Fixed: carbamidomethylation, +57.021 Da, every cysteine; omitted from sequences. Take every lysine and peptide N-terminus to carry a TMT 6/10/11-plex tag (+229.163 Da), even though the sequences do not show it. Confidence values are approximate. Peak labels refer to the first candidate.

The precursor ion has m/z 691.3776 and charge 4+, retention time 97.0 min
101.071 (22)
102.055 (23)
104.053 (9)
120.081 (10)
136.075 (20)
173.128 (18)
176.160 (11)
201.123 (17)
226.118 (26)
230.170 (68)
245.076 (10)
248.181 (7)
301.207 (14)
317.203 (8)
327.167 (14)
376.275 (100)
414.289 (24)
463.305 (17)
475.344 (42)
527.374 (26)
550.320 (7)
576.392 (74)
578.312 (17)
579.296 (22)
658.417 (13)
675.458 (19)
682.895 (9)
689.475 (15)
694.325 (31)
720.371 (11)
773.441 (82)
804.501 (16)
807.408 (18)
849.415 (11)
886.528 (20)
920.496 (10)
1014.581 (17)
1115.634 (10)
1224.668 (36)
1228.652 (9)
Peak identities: {"376.275": "y1", "773.441": "b5", "576.392": "y3", "230.170": "cleaved tag", "475.344": "y2", "527.374": "b3", "226.118": "internal PQ", "414.289": "b2", "102.055": "imm E", "101.071": "imm Q", "886.528": "b6", "675.458": "y4", "173.128": "internal VT-CO", "1014.581": "b7", "201.123": "internal VT", "804.501": "y5", "327.167": "internal QTP", "301.207": "b1", "658.417": "b4", "1115.634": "b8", "245.076": "internal DE", "104.053": "imm M"}
Potential peptides:
  AIIMDLQTPQTTTADEEVTVK, near certain, 99%
Monoisotopic mass: 2761.4825 Da
Precursor mass error: -0.4 ppm
Observed mass: 2761.481 Da

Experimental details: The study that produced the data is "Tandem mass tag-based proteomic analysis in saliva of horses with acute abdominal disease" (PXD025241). Origin (species): Equus caballus. Recorded for this sample: material: saliva; mixed conditions: acute abdominal disease and healthy horses with pooled internal standard. Digest: trypsin. The instrument was Q Exactive Plus.